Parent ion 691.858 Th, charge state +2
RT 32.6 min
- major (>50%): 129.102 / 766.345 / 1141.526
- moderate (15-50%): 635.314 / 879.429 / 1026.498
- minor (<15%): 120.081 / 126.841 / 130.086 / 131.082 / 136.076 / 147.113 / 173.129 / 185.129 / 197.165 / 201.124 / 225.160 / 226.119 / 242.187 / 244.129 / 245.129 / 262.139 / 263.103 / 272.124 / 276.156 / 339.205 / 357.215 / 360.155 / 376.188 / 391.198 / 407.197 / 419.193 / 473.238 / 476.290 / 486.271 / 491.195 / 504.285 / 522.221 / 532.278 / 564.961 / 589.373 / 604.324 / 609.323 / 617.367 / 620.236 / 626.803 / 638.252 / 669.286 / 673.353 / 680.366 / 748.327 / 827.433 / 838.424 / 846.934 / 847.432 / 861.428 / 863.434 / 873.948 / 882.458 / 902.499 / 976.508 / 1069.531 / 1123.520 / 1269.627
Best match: IKDFLPFDMEK
Reliability: confident
Runners-up: nothing close
Mods: none
Elemental formula: C65H99N13O18S
Explained intensity: 84%
Cleavages seen: 10 of 10
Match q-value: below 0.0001
Protein match: Conserved hypothetical archaeal protein (MMP0059, Q6M158)
Position in protein: 47-57
Residues whose order the peaks leave open: none
Annotation:
* 147.113 = y1
* 276.156 = y2
* 407.197 = y3
* 522.221 = y4
* 669.286 = y5
* 766.345 = y6
* 879.429 = y7
* 1026.498 = y8
* 1141.526 = y9
* 1269.627 = y10
* 635.314 = y10²⁺
* 242.187 = b2
* 357.215 = b3
* 504.285 = b4
* 617.367 = b5
* 976.508 = b8
* 129.102 = y1-H2O
* 130.086 = y1-NH3
* 1123.520 = y9-H2O
* 626.803 = y10-NH3²⁺
* 225.160 = b2-NH3
* 339.205 = b3-H2O
* 486.271 = b4-H2O
* 476.290 = a4
* 589.373 = a5
* 244.129 = internal KD
* 245.129 = internal PF
* 263.103 = internal DF
* 360.155 = internal PFD
* 376.188 = internal DFL
* 391.198 = internal KDF
* 473.238 = internal DFLP
* 491.195 = internal PFDM
* 620.236 = internal PFDME
* 120.081 = F immonium

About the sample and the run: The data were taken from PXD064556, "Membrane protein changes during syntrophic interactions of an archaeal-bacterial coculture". Species listed for the study: Nitratidesulfovibrio vulgaris str. Hildenborough and Methanococcus maripaludis S2. Recorded for this sample: treatment: monoculture; material: whole cells; medium: CCMA medium, anaerobic, 37 °C; time: stationary phase. Protein cleavage by trypsin. Acquisition details: instrument Orbitrap Exploris 480, fragmentation HCD.